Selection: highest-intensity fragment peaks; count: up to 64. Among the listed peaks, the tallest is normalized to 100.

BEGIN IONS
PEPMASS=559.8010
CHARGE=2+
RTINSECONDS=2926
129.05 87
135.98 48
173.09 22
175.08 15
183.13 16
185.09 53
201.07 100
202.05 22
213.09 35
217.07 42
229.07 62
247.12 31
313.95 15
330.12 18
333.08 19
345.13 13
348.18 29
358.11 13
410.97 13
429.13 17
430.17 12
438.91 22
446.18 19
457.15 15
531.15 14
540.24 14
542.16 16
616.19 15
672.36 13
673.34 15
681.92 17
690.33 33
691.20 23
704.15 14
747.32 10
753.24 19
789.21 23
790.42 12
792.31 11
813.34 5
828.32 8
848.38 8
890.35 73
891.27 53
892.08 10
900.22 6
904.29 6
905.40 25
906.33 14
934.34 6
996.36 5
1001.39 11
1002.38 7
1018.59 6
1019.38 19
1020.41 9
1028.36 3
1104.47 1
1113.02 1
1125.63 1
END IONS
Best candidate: VETVEDLVSK
Est. probability: 99%
Other contenders: n/a
Modifications: none
Elemental formula: C48H83N11O19
Calculated monoisotopic mass: 1117.5867 Da
Precursor mass error: +0.7 ppm
Intensity explained: 44%
Peak annotations:
mz,ion
129.05,y1-H2O+
201.07,a2+
229.07,b2+
330.12,b3+
333.08,y3+
429.13,b4+
446.18,y4+
540.24,b5-H2O+
690.33,y6+
789.21,y7+
890.35,y8+
891.27,y8+ isotope
1001.39,y9-H2O+
1019.38,y9+
1020.41,y9+ isotope

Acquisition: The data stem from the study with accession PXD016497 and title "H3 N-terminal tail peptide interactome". Organism(s): Xenopus laevis. Experimental condition: material: egg extract; extract: biotinylated H3.3 N-terminal tail peptide pull-down, streptavidin beads. Proteins were digested with trypsin. For these measurements the instrument was Orbitrap Fusion and fragmentation was done by HCD. Fragment masses are of low resolution, good to about 0.5 m/z.